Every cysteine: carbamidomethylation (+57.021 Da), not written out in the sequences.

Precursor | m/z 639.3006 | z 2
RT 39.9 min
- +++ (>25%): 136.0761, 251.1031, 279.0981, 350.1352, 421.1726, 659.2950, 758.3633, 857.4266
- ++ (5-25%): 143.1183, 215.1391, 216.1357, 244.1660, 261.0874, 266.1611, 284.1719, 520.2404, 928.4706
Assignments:
284.1719 y2 +HK
659.2950 y5 +TNC
758.3633 y6 +V
857.4266 y7 +V
928.4706 y8 +A
279.0981 b2 +[Formyl]-SY
350.1352 b3 +A
421.1726 b4 +A
520.2404 b5 +V
266.1611 y2-H2O
261.0874 b2-H2O
251.1031 a2
136.0761 immonium Y
Peptide matches:
1) [Formyl]-SYAAVVTNCHK (90%)
Calculated mass: 1276.5870 Da; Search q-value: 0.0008; Precursor neutral mass: 1276.587 Da; Stretches of unproven order: S1-Y2, T7-C9, H10-K11

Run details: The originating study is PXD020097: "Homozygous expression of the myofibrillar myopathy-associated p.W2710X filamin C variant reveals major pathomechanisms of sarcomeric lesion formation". The sample analysed here came from Mus musculus. The sample: material: soleus muscle fiber sarcoplasm, laser-microdissected; extract: tryptic digest. The proteins were cleaved with trypsin. The instrument in this experiment was Q Exactive.